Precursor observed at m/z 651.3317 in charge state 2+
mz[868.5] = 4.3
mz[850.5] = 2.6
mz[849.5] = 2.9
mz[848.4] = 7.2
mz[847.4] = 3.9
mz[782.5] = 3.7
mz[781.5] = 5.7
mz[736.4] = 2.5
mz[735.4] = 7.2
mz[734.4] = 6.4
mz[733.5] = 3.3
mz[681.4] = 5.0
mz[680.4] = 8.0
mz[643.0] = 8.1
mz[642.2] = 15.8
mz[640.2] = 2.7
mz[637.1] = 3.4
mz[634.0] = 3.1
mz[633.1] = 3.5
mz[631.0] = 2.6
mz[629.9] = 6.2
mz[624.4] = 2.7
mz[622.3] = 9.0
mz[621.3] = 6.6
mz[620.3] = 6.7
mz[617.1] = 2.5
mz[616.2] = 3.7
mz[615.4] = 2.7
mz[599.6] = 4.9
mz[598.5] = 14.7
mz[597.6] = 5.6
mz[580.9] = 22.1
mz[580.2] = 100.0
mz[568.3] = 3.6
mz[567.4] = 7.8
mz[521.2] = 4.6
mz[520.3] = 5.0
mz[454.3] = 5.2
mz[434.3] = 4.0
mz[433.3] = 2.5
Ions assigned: {"y4": 434.3, "y5 +S": 521.2, "y6 +T": 622.3, "y7 +I": 735.4, "y8 +I": 848.4, "y11^2 +PDV": 580.2, "b5": 454.3, "b6 +I": 567.4, "b7 +I": 680.4, "b8 +T": 781.5, "b9 +S": 868.5, "parent-H2O^2": 642.2, "b6 iso1": 568.3, "y7 iso1": 736.4, "b8 iso1": 782.5, "y8 iso1": 849.5}
Best candidate: AAPDVIITSN[Deamidated]DGK
Estimated confidence: 0.85
Modified residues: deamidation on N10; Precursor error: -1.7 ppm; Share of listed intensity explained: 59%; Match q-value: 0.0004; Residues whose order the peaks leave open: P3-V5, N10-K13

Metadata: Species: Eubacterium limosum. The sample: strain: ATCC 8486; material: cells; medium: defined medium with 50 mM proline betaine; treatment: growth substrate proline betaine. The peptides come from proteins digested with trypsin. The instrument was Orbitrap Fusion. The fragment scans are low resolution (about ±0.5 m/z).